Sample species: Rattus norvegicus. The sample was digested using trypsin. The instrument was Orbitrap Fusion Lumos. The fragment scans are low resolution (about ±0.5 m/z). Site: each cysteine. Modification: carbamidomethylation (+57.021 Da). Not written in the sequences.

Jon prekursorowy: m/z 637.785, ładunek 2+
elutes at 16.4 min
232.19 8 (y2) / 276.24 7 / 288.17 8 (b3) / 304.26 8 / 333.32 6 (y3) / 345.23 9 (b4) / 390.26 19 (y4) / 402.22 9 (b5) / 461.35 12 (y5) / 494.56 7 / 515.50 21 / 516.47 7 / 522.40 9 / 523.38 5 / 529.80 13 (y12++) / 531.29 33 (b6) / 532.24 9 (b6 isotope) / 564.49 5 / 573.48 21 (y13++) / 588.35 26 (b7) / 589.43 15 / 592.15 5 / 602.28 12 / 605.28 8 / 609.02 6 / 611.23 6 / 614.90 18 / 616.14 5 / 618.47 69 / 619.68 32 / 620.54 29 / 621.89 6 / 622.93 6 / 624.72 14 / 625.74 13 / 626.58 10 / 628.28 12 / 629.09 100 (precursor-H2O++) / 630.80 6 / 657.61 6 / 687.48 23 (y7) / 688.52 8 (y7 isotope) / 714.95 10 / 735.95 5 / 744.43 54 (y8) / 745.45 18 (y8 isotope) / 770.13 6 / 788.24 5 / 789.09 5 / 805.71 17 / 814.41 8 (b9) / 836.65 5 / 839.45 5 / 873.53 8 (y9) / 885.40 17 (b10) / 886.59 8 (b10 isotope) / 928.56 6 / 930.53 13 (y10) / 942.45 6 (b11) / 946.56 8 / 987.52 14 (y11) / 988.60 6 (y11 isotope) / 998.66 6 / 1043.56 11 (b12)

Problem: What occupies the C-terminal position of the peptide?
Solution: It is arginine (R).

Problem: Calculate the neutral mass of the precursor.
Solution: Result 1273.555 Da; calc: (m/z − 1.00728) × 2.

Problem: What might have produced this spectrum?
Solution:
1) [Acetyl]-SSAGGEGPEAGTGR	very strong

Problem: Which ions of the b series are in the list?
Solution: b3, b4, b5, b6, b7, b9, b10, b11 and b12.

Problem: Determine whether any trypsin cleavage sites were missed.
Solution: It has none.

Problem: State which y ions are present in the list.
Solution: y2, y3, y4, y5, y7, y8, y9, y10, y11, y12 and y13.